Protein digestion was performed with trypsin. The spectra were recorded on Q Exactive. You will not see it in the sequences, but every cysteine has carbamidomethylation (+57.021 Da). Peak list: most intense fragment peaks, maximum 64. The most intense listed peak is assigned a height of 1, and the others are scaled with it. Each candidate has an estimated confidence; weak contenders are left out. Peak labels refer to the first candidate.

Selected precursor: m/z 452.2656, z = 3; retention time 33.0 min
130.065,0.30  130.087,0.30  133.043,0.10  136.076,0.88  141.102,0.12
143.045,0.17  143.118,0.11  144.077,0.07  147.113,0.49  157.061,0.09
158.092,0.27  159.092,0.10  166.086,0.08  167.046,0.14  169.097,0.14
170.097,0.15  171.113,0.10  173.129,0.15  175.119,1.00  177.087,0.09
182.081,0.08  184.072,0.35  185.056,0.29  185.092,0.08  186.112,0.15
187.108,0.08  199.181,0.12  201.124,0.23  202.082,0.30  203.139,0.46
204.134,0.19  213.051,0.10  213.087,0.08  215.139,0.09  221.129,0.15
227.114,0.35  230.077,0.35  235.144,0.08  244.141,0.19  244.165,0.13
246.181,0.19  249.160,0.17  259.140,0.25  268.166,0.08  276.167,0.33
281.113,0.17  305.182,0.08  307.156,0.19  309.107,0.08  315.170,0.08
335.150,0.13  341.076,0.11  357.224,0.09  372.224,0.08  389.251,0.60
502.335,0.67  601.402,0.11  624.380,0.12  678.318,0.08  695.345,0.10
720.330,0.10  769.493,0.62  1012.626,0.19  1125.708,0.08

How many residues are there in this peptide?
A total of 12 residues.

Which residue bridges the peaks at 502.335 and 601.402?
The gap amounts to 99.067; the matching residue is valine (V) at residue mass 99.068.

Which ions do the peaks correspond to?
y1-NH3 158.09, y1 175.12, a2 202.08, b2-NH3 213.05, b2 230.08, y2-NH3 259.14, int(PAV) 268.17, y2 276.17, a3 315.17, int(ISR) 357.22, y3-NH3 372.22, y3 389.25, y4 502.34, y5 601.40, y7 769.49, y9 1012.63, y10 1125.71

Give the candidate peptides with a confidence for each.
- NDISRPAVLLTR [0.99]